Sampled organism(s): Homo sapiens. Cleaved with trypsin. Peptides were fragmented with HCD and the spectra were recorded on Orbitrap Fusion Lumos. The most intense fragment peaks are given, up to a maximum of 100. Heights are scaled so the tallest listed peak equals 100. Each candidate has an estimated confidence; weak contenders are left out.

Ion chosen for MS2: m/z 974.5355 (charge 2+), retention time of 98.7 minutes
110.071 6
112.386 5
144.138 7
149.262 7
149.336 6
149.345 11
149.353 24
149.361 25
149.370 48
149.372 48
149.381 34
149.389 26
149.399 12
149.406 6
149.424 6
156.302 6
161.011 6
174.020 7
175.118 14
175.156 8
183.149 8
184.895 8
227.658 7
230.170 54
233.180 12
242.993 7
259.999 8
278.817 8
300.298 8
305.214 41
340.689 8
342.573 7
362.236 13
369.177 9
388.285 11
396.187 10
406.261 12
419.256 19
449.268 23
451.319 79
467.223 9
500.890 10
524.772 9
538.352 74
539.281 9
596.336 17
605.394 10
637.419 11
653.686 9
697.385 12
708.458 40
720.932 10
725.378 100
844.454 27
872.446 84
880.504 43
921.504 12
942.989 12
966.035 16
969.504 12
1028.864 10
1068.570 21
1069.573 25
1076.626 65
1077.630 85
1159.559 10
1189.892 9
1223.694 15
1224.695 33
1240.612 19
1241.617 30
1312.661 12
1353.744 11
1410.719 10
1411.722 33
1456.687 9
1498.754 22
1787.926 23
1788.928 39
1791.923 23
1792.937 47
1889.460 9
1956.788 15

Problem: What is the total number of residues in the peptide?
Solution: 13 residues in total.

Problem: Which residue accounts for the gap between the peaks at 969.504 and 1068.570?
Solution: The peaks are 99.066 apart, matching valine (V) with residue mass 99.068.

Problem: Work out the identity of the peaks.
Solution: [(451.319, "y1"), (538.352, "y2"), (637.419, "y3"), (708.458, "y4"), (880.504, "y6"), (1076.626, "y8"), (1223.694, "y9"), (362.236, "b1"), (449.268, "b2"), (596.336, "b3"), (725.378, "b4"), (872.446, "b5"), (969.504, "b6"), (1068.570, "b7"), (1240.612, "b9"), (1410.719, "b11"), (697.385, "a4"), (844.454, "a5"), (369.177, "int(PVGD)"), (539.281, "int(PVGDAV)"), (305.214, "cleaved tag"), (1069.573, "b7 isotope"), (1077.630, "y8 isotope")]

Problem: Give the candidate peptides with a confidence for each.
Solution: [TMTpro]-GSFEFPVGDAVSK[TMTpro] (almost certain, 99%)